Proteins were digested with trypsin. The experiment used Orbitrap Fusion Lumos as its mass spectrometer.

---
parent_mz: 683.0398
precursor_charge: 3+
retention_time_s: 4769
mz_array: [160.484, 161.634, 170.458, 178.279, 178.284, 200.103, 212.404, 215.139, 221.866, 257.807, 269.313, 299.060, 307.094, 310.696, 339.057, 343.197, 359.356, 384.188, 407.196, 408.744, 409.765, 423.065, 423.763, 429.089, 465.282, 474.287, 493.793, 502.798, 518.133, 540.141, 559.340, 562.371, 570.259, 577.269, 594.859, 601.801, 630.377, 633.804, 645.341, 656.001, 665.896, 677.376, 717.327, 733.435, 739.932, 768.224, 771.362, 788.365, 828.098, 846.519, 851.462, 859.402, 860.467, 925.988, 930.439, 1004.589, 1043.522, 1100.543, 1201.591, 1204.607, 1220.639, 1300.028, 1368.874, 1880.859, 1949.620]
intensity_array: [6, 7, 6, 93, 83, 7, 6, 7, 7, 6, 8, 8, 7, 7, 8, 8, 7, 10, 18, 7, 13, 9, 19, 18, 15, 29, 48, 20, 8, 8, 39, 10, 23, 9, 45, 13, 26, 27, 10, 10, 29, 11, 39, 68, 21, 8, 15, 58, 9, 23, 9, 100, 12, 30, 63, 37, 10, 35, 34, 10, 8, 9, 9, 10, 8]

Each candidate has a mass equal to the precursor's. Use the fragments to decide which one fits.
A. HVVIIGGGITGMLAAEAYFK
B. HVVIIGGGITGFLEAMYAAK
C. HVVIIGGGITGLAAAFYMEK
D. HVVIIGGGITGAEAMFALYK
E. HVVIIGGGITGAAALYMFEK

C, HVVIIGGGITGLAAAFYMEK. Number of matched b and y ions: 10 for A, 10 for B, 20 for C, 10 for D and 12 for E.

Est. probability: 0.99
Annotation: y7+ (859.402), b8+ (733.435), y8+ (930.439), y6+ (788.365), b11-H2O++ (493.793), b13++ (594.859), b12++ (559.340), y5+ (717.327), b11+ (1004.589), y10+ (1100.543), y11+ (1201.591), b10++ (474.287), b15++ (665.896), b14++ (630.377), y4+ (570.259), b9+ (846.519), b11++ (502.798), b9++ (423.763), y3+ (407.196), b10-H2O++ (465.282), y9+ (1043.522), b5+ (562.371), TGLA internal (343.197), IT internal (215.139)